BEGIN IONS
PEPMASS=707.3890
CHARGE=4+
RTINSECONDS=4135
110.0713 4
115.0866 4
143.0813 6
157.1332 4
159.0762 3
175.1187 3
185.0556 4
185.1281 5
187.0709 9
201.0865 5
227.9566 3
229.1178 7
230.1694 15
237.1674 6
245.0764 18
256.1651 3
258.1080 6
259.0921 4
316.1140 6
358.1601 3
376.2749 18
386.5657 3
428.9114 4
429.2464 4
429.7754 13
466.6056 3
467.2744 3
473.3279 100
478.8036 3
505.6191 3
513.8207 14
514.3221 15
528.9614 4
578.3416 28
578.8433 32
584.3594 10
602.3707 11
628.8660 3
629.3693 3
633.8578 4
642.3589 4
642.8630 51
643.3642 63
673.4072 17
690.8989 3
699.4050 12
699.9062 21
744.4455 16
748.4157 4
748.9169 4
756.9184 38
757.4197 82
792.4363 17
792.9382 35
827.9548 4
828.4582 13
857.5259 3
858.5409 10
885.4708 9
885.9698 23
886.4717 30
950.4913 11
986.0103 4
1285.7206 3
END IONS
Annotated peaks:
- 376.2749: y1
- 473.3279: y2
- 237.1674: y2²⁺
- 602.3707: y3
- 673.4072: y4
- 744.4455: y5
- 857.5259: y6
- 858.5409: b4
- 429.7754: b4²⁺
- 513.8207: b6²⁺
- 578.3416: b7²⁺
- 642.8630: b8²⁺
- 699.4050: b9²⁺
- 756.9184: b10²⁺
- 792.4363: b11²⁺
- 827.9548: b12²⁺
- 885.4708: b13²⁺
- 584.3594: y3-H2O
- 633.8578: b8-H2O²⁺
- 115.0866: internal AA-CO
- 143.0813: internal AA
- 157.1332: internal AL-CO
- 159.0762: internal DA-CO
- 185.1281: internal AL
- 187.0709: internal DA
- 201.0865: internal AE
- 229.1178: internal LD
- 245.0764: internal DE
- 256.1651: internal ALA
- 258.1080: internal DAA
- 259.0921: internal EE
- 316.1140: internal ADE
- 358.1601: internal ELD
- 230.1694: intact tag
- 514.3221: b6²⁺ 13C
- 578.8433: b7²⁺ 13C
- 643.3642: b8²⁺ 13C
Proposed peptide: [TMT6plex]-K[TMT6plex]AAEPAEELDAADEALAAEPK[TMT6plex] (almost certain, 99%)
Mods: a TMT 6/10/11-plex tag on the N-terminus, a TMT 6/10/11-plex tag on K1 and a TMT 6/10/11-plex tag on K21
Monoisotopic mass: 2825.5267 Da
Bonds covered: 15 of 20
From protein: Elongation factor 1-gamma (eEF1gamma, Q9NJH0)
Location: 251-271
Precursor neutral mass: 2825.527 Da
Order not fixed by the main ion series: K1-E4, P5-A6, E14-A15

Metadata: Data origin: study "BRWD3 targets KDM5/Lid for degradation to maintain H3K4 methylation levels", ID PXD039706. The sample originates from Drosophila melanogaster. Experimental condition: material: embryos; time: 18-24 h after egg laying; extract: anti-HA immunoprecipitation; mixed conditions: BRWD3-HA IP and Oregon-R control IP, 3 replicates each. Proteins were proteolysed with trypsin. Instrument: Orbitrap Fusion (fragmentation by HCD).